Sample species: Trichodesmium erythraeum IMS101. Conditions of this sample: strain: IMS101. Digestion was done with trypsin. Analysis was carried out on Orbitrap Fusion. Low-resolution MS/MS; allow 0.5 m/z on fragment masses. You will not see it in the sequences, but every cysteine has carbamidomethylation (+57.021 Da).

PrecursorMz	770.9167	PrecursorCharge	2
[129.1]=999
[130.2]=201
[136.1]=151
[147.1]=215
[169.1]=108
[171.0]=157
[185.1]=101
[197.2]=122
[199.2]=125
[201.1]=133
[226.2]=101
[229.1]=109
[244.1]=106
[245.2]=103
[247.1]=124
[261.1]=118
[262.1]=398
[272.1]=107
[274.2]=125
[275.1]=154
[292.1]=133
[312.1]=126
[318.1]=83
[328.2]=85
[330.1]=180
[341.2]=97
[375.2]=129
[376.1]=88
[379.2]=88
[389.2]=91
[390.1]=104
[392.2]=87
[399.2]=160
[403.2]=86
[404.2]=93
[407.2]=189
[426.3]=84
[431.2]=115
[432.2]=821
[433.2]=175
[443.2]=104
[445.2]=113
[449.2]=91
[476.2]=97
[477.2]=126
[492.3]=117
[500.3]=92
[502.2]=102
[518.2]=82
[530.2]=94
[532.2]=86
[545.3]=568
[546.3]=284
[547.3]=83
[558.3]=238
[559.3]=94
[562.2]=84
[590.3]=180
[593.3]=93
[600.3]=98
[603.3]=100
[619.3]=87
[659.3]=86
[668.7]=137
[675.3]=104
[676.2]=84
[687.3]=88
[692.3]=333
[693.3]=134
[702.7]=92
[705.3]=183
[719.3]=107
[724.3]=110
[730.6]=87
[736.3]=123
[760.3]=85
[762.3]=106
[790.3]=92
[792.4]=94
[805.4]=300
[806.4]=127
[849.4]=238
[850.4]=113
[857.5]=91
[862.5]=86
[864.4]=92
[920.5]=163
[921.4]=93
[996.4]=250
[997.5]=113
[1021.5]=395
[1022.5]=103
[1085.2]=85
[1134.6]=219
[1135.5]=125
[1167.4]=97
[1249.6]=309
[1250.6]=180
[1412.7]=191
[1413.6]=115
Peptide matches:
#1 KYDLTDLFLGLDK: almost certain
Formula: C72H113N15O22
Calculated mass: 1539.8185 Da
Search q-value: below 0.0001
From protein: Squalene-hopene cyclase (Tery_0727, Q118B5)
Residues: 209-221
Taxon: Trichodesmium erythraeum
Stretches of unproven order: none
Marked peaks: 147.1: y1 +K, 262.1: y2 +D, 375.2: y3 +L, 432.2: y4 +G, 545.3: y5 +L, 692.3: y6 +F, 805.4: y7 +L, 403.2: y7^2, 920.5: y8 +D, 1021.5: y9 +T, 1134.6: y10 +L, 1249.6: y11 +D, 1412.7: y12 +Y, 292.1: b2 +KY, 407.2: b3 +D, 736.3: b6 +LTD, 849.4: b7 +L, 996.4: b8 +F, 129.1: y1-H2O, 244.1: y2-H2O, 675.3: y6-NH3, 274.2: b2-H2O, 275.1: b2-NH3, 389.2: b3-H2O, 390.1: b3-NH3, 502.2: b4-H2O, 603.3: b5-H2O, 719.3: b6-NH3, 379.2: a3, 492.3: a4, 593.3: a5, 136.1: immonium Y, 433.2: y4 13C, 693.3: y6 13C, 806.4: y7 13C, 850.4: b7 13C, 921.4: y8 13C, 997.5: b8 13C, 1022.5: y9 13C, 1135.5: y10 13C, 1250.6: y11 13C, 1413.6: y12 13C